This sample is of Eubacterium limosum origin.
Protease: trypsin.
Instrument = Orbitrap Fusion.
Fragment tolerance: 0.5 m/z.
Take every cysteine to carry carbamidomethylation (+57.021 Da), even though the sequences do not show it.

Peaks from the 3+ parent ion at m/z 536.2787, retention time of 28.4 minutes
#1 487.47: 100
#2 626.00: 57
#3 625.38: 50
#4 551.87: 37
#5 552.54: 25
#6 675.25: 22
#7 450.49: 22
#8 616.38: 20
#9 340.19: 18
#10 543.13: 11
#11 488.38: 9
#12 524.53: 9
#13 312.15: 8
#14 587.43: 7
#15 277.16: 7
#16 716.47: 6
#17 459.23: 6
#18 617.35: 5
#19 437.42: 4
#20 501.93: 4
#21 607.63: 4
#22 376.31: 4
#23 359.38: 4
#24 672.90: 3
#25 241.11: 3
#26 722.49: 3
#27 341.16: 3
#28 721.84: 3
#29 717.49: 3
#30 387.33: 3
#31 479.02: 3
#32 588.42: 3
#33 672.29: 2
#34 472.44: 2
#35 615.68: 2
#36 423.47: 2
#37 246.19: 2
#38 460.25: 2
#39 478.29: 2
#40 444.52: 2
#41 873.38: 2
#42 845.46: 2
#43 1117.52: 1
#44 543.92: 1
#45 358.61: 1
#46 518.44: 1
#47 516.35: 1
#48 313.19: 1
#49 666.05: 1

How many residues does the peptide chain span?
It has 13 residues.

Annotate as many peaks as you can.
246.19  y2
359.38  y3
472.44  y4
587.43  y5
716.47  y6
845.46  y7
423.47  y7++
487.47  y8++
551.87  y9++
625.38  y10++
675.25  y11++
450.49  y11+++
543.13  y9-H2O++
241.11  b2-H2O
340.19  b3-H2O
437.42  b7-H2O++
501.93  b8-H2O++
588.42  y5 iso1
717.49  y6 iso1

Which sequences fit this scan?
EEVFEKEEDLIVK (prob. 0.99)

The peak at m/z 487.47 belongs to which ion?
m/z 487.47 = y8++; the last 8 residues (KEEDLIVK), charge 2+.

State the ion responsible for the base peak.
m/z: 487.47 | Ion: y8++ | Description: the last 8 residues (KEEDLIVK), charge 2+

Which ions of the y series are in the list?
y2, y3, y4, y5, y6, y7, y8, y9, y10 and y11.